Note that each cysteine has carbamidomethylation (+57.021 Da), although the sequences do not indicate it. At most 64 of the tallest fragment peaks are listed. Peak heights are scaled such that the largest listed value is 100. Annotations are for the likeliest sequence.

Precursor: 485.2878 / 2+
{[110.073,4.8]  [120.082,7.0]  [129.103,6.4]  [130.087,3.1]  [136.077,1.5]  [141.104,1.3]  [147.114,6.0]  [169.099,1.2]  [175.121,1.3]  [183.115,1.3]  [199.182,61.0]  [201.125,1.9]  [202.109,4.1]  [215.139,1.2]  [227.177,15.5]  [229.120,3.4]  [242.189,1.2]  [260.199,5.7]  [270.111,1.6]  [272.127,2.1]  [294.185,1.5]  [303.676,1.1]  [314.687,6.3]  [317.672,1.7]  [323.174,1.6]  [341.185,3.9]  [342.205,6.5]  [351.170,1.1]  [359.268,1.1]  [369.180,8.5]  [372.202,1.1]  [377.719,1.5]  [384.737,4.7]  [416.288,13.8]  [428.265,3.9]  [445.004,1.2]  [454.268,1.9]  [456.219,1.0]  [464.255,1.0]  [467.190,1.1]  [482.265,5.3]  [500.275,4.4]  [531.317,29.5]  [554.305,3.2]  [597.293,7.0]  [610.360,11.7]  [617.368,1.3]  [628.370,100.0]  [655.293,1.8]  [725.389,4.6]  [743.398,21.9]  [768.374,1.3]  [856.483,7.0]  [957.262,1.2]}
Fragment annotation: y1 +K = 147.11 | y2 +I = 260.20 | y3 +V = 359.27 | y4 +G = 416.29 | y5 +N(+0.98) = 531.32 | y6 +P = 628.37 | y6++ = 314.69 | y7 +D = 743.40 | y7++ = 372.20 | y8 +I = 856.48 | b2 +II = 227.18 | b3 +D = 342.21 | y1-H2O = 129.10 | y1-NH3 = 130.09 | y2-H2O = 242.19 | y7-H2O = 725.39 | a2 = 199.18 | int(ID-CO) = 201.13 | int(ID) = 229.12 | int(PN(+0.98)G) = 270.11 | int(N(+0.98)GV) = 272.13 | int(PN(+0.98)GV) = 369.18 | int(PN(+0.98)GVI) = 482.27
Matches: {"IIDPN(+0.98)GVIK": "very strong, 99%"}
Mods: deamidation on N5
Theoretical neutral mass: 968.5542 Da
Explained intensity: 79%
Protein match: Thioredoxin-dependent peroxide reductase, mitochondrial (PRDX3, P30048)
Protein's organism: Homo sapiens
Precursor neutral mass: 968.561 Da

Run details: Sampled organism(s): Homo sapiens. MS2 fragmentation method: HCD.